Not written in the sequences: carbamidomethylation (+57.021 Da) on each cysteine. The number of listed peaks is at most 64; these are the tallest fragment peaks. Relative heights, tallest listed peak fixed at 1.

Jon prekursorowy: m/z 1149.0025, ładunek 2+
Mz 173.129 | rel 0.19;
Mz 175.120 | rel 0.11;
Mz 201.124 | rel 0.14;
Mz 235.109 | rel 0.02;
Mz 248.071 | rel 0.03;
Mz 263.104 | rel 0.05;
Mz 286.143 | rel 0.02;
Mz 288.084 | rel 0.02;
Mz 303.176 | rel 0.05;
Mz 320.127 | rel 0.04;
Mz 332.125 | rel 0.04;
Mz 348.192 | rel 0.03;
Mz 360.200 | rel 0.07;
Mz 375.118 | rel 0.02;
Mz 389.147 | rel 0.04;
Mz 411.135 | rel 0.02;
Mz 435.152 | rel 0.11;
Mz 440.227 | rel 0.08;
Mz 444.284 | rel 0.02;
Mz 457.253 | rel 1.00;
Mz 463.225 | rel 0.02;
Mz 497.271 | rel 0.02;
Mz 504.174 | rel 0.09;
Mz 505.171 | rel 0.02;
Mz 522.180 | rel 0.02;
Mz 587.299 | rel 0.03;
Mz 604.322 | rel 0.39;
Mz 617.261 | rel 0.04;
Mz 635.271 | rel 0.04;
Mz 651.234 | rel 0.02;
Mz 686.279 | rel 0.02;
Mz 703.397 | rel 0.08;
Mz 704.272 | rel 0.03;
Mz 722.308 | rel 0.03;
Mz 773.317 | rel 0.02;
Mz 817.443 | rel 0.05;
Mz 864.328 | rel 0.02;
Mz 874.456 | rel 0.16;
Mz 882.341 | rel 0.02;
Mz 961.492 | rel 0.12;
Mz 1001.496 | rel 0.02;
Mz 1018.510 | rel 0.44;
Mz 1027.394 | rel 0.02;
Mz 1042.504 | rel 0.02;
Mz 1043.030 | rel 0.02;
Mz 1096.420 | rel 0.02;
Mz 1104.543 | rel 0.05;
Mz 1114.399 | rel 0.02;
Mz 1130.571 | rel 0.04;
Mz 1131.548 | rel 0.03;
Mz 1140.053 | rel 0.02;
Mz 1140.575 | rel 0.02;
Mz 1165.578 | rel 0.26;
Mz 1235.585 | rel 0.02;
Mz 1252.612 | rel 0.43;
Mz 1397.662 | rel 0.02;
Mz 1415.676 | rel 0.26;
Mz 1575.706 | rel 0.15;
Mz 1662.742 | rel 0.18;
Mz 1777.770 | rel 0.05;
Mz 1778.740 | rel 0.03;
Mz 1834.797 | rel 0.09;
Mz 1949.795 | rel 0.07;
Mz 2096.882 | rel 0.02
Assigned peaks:
* 457.253 = y5
* 1018.510 = y11
* 1252.612 = y13
* 604.322 = y6
* 1165.578 = y12
* 1415.676 = y14
* 173.129 = a2
* 1662.742 = y16
* 874.456 = y9
* 1575.706 = y15
* 201.124 = b2
* 961.492 = y10
* 175.120 = y1
* 435.152 = internal-FDGD
* 1834.797 = y18
* 703.397 = y7
* 440.227 = y5-NH3
* 360.200 = y4
* 263.104 = internal-FD
* 303.176 = y3
* 1777.770 = y17
* 817.443 = y8
* 635.271 = b6
* 320.127 = internal-FDG
* 617.261 = b6-H2O
* 348.192 = b3
* 722.308 = b7
* 248.071 = internal-SC
* 587.299 = y6-NH3
* 463.225 = b4
* 1235.585 = y13-NH3
* 2096.882 = y20
* 235.109 = internal-SF
* 1397.662 = y14-H2O
* 1027.394 = b9-H2O
* 882.341 = b8
* 288.084 = internal-DGD
* 411.135 = internal-SCY
* 375.118 = internal-DGDS
* 864.328 = b8-H2O
Candidates:
#1 SLFDGDSCYSFGSGNVFPGGAR | 99%
Modified residues: only the fixed ones
Chemical formula: C100H141N27O34S
Monoisotopic mass: 2295.9855 Da
Error: +2.2 ppm
Explained intensity: 87%
Cleavages seen: 19 of 21
Order taken from the database: S1-L2, G20-A21

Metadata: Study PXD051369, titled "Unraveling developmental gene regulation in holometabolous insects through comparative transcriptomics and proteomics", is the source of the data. Source organism: Bombyx mori. The sample: material: whole animal; time: pupa, day 3 post-pupation; stage: pupa. enzyme=trypsin. The peptide ions were fragmented by HCD; the mass spectrometer was Orbitrap Exploris 480.